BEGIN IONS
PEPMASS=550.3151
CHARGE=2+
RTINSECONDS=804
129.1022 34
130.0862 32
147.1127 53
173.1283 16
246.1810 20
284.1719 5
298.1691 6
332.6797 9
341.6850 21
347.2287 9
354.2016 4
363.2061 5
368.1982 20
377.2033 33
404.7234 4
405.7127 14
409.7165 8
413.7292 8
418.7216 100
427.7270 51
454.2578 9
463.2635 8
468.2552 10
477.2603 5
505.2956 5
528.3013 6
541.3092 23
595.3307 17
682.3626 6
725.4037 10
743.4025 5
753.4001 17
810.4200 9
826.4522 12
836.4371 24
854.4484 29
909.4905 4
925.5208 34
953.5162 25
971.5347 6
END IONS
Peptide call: SIRTHSATVK
Posterior probability: 99%
Chemical formula: C46H82N16O15; Calculated monoisotopic mass: 1098.6146 Da; Precursor error: +1.0 ppm; Matched intensity: 88%; Bond coverage: 6 of 9; Neutral mass: 1098.616 Da
Peak annotations: {"y1-H2O": 129.1022, "y1-NH3": 130.0862, "y1": 147.1127, "a2": 173.1283, "y2": 246.1810, "b5++": 298.1691, "b6-H2O++": 332.6797, "b6++": 341.6850, "y3": 347.2287, "b7-H2O++": 368.1982, "b7++": 377.2033, "b8-H2O++": 418.7216, "b8++": 427.7270, "b9-H2O++": 468.2552, "b9++": 477.2603, "y5": 505.2956, "precursor-H2O++": 541.3092, "b5": 595.3307, "b6": 682.3626, "a7": 725.4037, "y7": 743.4025, "b7": 753.4001, "a8": 826.4522, "b8-H2O": 836.4371, "b8": 854.4484, "a9": 925.5208, "b9": 953.5162}

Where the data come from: Proteolysis: trypsin. Fragment spectra were generated by HCD and measured on Orbitrap Exploris 480.